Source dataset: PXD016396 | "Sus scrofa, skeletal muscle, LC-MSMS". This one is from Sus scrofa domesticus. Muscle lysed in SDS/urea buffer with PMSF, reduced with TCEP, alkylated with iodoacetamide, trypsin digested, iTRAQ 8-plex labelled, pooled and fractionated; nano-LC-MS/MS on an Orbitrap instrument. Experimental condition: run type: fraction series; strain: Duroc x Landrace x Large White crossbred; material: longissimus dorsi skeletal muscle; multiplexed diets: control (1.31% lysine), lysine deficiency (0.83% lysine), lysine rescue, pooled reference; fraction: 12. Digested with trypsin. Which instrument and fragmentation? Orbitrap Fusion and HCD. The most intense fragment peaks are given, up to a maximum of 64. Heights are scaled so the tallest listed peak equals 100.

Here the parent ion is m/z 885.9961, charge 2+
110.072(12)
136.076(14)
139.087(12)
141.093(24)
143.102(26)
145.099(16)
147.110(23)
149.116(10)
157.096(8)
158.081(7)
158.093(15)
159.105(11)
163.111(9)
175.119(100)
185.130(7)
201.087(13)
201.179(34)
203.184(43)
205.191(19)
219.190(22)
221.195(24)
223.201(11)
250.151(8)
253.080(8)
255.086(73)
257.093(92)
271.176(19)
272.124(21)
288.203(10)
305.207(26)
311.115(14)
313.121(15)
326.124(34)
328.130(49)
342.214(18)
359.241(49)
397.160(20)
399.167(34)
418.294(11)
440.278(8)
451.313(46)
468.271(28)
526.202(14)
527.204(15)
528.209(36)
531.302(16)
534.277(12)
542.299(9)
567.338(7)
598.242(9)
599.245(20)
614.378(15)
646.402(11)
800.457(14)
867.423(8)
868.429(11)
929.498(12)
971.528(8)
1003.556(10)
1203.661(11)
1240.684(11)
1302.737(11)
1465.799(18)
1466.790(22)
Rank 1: [iTRAQ8plex]-PEPTIEWYK[iTRAQ8plex], 75%
Fragment matches: immonium Y (136.076) | y1 (451.313) | b2 (531.302) | y2 (614.378) | y3 (800.457) | y4 (929.498) | b6 (971.528) | y7 (1240.684)